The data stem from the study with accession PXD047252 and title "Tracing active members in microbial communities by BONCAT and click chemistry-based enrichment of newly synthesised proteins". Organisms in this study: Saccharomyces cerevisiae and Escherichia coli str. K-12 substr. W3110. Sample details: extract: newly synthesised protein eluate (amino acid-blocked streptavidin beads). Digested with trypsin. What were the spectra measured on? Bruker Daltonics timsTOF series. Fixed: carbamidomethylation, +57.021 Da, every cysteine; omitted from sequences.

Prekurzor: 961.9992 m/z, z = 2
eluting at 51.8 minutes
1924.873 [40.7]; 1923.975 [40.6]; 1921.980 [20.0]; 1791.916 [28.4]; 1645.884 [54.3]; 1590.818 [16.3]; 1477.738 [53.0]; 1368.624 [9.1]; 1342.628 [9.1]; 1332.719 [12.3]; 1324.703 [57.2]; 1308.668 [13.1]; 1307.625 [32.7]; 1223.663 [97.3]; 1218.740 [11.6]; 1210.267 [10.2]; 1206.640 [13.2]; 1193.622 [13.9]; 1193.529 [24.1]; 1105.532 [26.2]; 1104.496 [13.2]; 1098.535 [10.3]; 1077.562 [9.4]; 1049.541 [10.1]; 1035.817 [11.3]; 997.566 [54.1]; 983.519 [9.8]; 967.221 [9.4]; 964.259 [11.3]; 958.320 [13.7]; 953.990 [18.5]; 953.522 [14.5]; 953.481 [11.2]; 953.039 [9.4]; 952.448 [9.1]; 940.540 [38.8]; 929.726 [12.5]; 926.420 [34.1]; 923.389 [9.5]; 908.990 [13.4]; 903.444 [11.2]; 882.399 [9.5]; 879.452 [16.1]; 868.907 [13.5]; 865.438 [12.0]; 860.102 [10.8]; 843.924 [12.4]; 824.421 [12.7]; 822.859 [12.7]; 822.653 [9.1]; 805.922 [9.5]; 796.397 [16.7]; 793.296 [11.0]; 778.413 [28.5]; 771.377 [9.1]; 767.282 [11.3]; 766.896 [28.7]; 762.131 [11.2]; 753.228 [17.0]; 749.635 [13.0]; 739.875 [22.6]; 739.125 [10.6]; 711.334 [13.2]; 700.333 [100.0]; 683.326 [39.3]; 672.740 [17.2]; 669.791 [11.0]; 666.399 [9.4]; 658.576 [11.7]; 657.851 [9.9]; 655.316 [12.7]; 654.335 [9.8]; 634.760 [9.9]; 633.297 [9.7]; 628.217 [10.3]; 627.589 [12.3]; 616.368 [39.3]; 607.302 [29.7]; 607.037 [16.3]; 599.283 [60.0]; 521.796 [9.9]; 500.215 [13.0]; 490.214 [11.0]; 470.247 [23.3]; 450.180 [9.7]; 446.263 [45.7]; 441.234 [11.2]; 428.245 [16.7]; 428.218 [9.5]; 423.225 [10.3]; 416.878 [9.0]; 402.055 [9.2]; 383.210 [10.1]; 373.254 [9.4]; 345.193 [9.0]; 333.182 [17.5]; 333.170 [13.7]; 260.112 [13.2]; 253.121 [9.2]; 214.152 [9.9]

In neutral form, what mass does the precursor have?
It is 1921.984 Da, since (m/z − 1.00728) × 2 gives that value.

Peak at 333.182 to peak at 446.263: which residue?
Here the gap is 113.081, a match for leucine or isoleucine (L/I) with its residue mass of 113.084.

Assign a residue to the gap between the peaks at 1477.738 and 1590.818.
The two peaks differ by 113.080; this matches leucine or isoleucine (L/I), residue mass 113.084.

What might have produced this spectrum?
VCPIETPEGPNIGLINSL
P(correct): 0.99

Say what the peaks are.
ion	m/z
y3	333.18
y4	446.26
y6	616.37
y9	940.54
y10	997.57
y12	1223.66
y13	1324.70
b4	470.25
b5	599.28
b6	700.33
b8	926.42
b12	1307.63
b14	1477.74
b15	1590.82
b17	1791.92
y4-H2O	428.25
y12-NH3	1206.64
y16-H2O	1645.88
precursor-NH3^2	953.48
internal-PIET	441.23
internal-CPIE	500.22
precursor-NH3^2+i	953.99

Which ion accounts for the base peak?
m/z: 700.333 | Ion: b6 | Description: the first 6 residues (VCPIET), charge 1+

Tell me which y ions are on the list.
y3, y4, y6, y9, y10, y12 and y13.